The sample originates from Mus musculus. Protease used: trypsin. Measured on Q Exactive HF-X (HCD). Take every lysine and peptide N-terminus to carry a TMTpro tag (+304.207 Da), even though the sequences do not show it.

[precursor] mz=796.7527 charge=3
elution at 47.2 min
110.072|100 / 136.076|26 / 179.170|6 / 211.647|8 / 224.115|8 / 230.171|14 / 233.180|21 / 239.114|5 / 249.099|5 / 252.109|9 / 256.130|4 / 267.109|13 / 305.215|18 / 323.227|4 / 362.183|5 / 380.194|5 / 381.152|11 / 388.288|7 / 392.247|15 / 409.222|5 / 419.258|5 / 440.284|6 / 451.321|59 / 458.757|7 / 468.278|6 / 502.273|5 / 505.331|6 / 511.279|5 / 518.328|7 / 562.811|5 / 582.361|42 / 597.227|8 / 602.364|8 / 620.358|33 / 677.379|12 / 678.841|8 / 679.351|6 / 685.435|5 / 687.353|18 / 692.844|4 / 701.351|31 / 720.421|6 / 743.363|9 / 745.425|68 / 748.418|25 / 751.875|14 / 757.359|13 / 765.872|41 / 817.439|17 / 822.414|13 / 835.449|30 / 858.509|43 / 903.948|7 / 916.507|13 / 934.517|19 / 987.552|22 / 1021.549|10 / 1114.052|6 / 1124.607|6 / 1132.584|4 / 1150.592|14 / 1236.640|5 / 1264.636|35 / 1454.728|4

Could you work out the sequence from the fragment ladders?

For the precursor at m/z 796.7527 in charge state 3+, the neutral mass is 2387.236 Da.

y ions read from the C-terminal end; the starting point is water plus a proton (19.018):
y1 451.321: +432.303 = K(+304.21)
y2 582.361: +131.040 = M
y3 745.425: +163.064 = Y
y4 858.509: +113.084 = L/I
y5 987.552: +129.043 = E
y6 1124.607: +137.055 = H
y? 1454.728: +330.121 = an unassigned stretch
Between the last y ion and the whole peptide (MH+): 933.52 = an unassigned stretch

Reading the b ions from the N-terminus, with a proton (1.007) as the start:
b1 392.247: +391.240 = S with the terminal +304.21
b2 505.331: +113.084 = L/I
b3 620.358: +115.027 = D
b4 677.379: +57.021 = G
b5 748.418: +71.039 = A
b6 835.449: +87.031 = S
b7 934.517: +99.068 = V
b8 1021.549: +87.032 = S
b9 1150.592: +129.043 = E
b10 1264.636: +114.044 = N

Result: SLDGASVSENHEIYMK, 2387.229 Da (calculated). The ladders do not distinguish L from I.

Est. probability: 0.99
Identified fragments:
- immonium H, 110.072
- immonium Y, 136.076
- internal NH-CO, 224.115
- internal HE-CO, 239.114
- internal HE-H2O, 249.099
- internal NH, 252.109
- internal HE, 267.109
- whole tag, 305.215
- internal HEI-H2O, 362.183
- internal HEI, 380.194
- internal ENH, 381.152
- b1, 392.247
- y1, 451.321
- b2, 505.331
- y6++, 562.811
- y2, 582.361
- b3, 620.358
- b4, 677.379
- b11-NH3++, 692.844
- b11++, 701.351
- a5, 720.421
- y3, 745.425
- b5, 748.418
- b12-NH3++, 757.359
- b12++, 765.872
- b6-H2O, 817.439
- b13++, 822.414
- b6, 835.449
- y4, 858.509
- b14++, 903.948
- b7-H2O, 916.507
- b7, 934.517
- y5, 987.552
- b8, 1021.549
- y6, 1124.607
- b9-H2O, 1132.584
- b9, 1150.592
- a10, 1236.640
- b10, 1264.636
- y9, 1454.728